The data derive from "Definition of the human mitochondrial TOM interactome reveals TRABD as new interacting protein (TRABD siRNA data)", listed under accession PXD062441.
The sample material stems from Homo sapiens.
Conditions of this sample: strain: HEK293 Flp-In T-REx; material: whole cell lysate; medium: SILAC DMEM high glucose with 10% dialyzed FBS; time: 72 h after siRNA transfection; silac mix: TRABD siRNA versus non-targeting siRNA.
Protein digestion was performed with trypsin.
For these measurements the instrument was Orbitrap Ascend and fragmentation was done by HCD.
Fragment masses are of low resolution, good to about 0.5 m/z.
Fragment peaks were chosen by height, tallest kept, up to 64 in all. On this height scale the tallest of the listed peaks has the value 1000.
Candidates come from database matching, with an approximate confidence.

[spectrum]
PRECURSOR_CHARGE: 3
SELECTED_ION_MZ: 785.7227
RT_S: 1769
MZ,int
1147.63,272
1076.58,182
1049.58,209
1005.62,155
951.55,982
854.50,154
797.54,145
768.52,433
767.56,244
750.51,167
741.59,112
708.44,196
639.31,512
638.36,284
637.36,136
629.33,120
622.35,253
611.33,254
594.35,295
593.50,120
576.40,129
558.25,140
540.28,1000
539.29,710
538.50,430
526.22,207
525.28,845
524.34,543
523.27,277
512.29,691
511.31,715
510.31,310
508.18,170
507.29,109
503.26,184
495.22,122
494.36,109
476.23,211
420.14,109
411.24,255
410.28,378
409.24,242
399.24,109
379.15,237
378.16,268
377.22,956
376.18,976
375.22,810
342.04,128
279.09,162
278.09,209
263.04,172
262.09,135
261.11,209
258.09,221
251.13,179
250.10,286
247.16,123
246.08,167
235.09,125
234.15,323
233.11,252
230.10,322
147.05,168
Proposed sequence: AEPPKAPE[Carbamidomethyl]QEQAAPGPAAGGEAPK
Est. probability: 35%
Runners-up: [Carbamidomethyl]-AEPPKAPEQEQAAPGPAAGGEAPK (prob. 30%); another sequence or form (prob. 35%)
Measured neutral mass: 2354.146 Da
Peaks accounted for for the leading candidate: y(1) 147.05 | y(9)++ 399.24 | y(11)++ 476.23 | b(5) 523.27 | y(6) 558.25 | b(6)-H2O 576.40 | b(6) 594.35 | y(14)++ or y(7)-H2O 611.33 | y(7) 629.33 | y(9) 797.54 | y(10) 854.50 | y(11) 951.55 | b(9) 1005.62